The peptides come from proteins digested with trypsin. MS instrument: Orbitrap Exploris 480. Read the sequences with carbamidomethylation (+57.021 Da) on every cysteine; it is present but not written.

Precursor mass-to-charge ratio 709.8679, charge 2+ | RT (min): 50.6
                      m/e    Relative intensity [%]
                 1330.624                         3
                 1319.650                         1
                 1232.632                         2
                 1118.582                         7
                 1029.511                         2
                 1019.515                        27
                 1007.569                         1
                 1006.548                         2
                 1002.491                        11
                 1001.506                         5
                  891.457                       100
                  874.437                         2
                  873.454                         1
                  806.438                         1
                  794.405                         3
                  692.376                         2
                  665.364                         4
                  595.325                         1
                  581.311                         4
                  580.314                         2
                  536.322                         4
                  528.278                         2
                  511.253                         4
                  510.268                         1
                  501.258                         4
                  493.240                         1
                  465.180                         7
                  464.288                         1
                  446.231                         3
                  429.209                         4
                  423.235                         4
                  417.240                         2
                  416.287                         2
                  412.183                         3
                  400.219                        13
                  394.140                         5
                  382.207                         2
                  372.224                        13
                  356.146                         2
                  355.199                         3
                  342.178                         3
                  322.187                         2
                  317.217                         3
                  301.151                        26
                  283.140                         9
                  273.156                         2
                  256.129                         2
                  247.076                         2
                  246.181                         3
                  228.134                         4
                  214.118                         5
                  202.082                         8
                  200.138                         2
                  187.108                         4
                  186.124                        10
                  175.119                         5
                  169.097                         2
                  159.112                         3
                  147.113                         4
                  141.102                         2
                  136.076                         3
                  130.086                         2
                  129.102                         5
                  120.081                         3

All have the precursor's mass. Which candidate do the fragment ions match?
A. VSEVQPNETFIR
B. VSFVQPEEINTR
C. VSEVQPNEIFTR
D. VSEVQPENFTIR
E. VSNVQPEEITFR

E fits best. Matched ions (b and y): 6 for A, 5 for B, 7 for C, 5 for D and 16 for E.

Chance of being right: 99%
Annotation:
y1	175.119
y2	322.187
y3	423.235
y4	536.322
y5	665.364
y6	794.405
y7	891.457
y7++	446.231
y8	1019.515
y9	1118.582
y10	1232.632
y11	1319.650
b2	187.108
b3	301.151
b4	400.219
b5	528.278
y7-H2O	873.454
y7-NH3	874.437
y8-H2O	1001.506
y8-NH3	1002.491
y8-H2O++	501.258
b2-H2O	169.097
b3-H2O	283.140
b4-H2O	382.207
b5-NH3	511.253
a2	159.112
a3	273.156
a4	372.224
internal-NV-CO	186.124
internal-VQ-CO	200.138
internal-SN	202.082
internal-NV	214.118
internal-VQ	228.134
internal-NVQ	342.178
internal-PEE	356.146
internal-SNVQ	429.209
Imm-F	120.081